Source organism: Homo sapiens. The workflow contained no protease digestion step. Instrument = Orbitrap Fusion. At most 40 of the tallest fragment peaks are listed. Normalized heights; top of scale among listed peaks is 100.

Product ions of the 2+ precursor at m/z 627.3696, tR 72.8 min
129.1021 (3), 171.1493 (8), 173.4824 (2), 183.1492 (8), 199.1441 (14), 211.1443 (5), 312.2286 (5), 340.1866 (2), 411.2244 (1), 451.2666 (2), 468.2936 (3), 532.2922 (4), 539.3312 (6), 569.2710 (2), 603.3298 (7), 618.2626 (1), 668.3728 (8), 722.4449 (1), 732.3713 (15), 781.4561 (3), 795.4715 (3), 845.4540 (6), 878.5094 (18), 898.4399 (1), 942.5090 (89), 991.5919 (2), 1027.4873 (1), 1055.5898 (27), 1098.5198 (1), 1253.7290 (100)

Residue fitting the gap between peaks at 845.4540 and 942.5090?
A residue mass of 97.0528, that of proline (P), matches the observed gap of 97.0550.

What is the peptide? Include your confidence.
{"VVLPIEAPIRM[Oxidation]": "99%"}

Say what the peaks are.
171.15 a2
183.15 int LP-CO
199.14 b2
211.14 int LP
312.23 b3
340.19 int PIE
411.22 int PIEA
468.29 y4-CH4SO
532.29 y4
539.33 y5-CH4SO
603.33 y5
668.37 y6-CH4SO
722.44 b7
732.37 y6
781.46 y7-CH4SO
845.45 y7
878.51 y8-CH4SO
942.51 y8
991.59 y9-CH4SO
1055.59 y9
1253.73 prec

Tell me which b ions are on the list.
b2, b3 and b7.

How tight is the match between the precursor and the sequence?
A theoretical m/z of 627.3679 puts the error at +2.6 ppm.

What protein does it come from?
Cytochrome c oxidase subunit 2 (MT-CO2, P00403), residues 142 to 152.

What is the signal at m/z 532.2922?
It is y4 at m/z 532.2922: the last 4 residues (PIRM), charge 1+.